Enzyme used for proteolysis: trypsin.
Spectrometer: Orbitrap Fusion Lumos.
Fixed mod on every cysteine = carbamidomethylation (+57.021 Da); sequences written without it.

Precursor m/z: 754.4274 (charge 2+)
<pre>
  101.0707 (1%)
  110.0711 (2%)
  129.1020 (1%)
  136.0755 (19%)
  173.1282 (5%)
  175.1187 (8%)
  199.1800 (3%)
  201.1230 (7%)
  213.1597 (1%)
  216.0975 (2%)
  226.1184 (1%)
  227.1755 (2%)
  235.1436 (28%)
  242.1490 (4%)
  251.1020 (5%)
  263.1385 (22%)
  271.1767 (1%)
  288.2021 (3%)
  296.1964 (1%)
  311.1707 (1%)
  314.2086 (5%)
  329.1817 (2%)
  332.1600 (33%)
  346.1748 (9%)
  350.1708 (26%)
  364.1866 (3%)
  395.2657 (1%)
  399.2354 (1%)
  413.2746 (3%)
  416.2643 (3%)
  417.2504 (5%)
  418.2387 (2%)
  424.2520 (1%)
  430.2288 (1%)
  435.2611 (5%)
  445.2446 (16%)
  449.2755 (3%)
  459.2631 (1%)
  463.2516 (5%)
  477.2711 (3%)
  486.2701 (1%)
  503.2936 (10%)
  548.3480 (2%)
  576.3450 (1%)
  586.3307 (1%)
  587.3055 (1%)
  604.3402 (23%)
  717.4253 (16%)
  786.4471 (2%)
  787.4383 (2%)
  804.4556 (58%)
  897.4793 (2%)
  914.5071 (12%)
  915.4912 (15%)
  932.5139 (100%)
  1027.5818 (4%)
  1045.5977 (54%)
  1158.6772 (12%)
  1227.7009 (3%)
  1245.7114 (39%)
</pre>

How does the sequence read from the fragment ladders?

The neutral mass of the precursor (m/z 754.4274, 2+) is 1506.840 Da.

y ions, from the C-terminus, starting at water plus a proton (19.018):
y1 175.1187: +156.1009 = R
y2 288.2021: +113.0834 = L/I
y3 416.2643: +128.0622 = Q
y4 503.2936: +87.0293 = S
y5 604.3402: +101.0466 = T
y6 717.4253: +113.0851 = L/I
y7 804.4556: +87.0303 = S
y8 932.5139: +128.0583 = Q
y9 1045.5977: +113.0838 = L/I
y10 1158.6772: +113.0795 = L/I
y11 1245.7114: +87.0342 = S
Step from the final y ion to the whole peptide (MH+): 262.14 = tentatively V + Y, order unknown

Reading from the N-terminal end, the b series starts at a proton (1.007):
b2 263.1385: +262.1312 = tentatively V + Y, order unknown
b3 350.1708: +87.0323 = S
b4 463.2516: +113.0808 = L/I

Sequence with mass gaps: [262.1312]SLLQSLTSQLR. Each L may be isoleucine.

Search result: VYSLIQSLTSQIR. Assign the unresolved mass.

VY accounts for the 262.1312 gap (calc. 262.132).
Its calculated mass is 1506.841 Da, and the precursor gives 1506.840.

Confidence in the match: high, 99%
Ion assignments:
101.0707: immonium Q
136.0755: immonium Y
173.1282: internal SL-CO
175.1187: y1
199.1800: internal LI-CO
201.1230: internal SL
216.0975: internal QS
227.1755: internal LI
235.1436: a2
242.1490: internal IQ
251.1020: internal YS
263.1385: b2
271.1767: y2-NH3
288.2021: y2
296.1964: internal SLI-H2O
311.1707: internal IQS-H2O
314.2086: internal SLI
329.1817: internal IQS
332.1600: b3-H2O
346.1748: internal YSL-H2O
350.1708: b3
364.1866: internal YSL
399.2354: y3-NH3
416.2643: y3
430.2288: internal QSLT
435.2611: a4
445.2446: b4-H2O
463.2516: b4
477.2711: internal YSLI
486.2701: y4-NH3
503.2936: y4
586.3307: y5-H2O
604.3402: y5
717.4253: y6
786.4471: y7-H2O
804.4556: y7
914.5071: y8-H2O
915.4912: y8-NH3
932.5139: y8
1027.5818: y9-H2O
1045.5977: y9
1158.6772: y10
1227.7009: y11-H2O
1245.7114: y11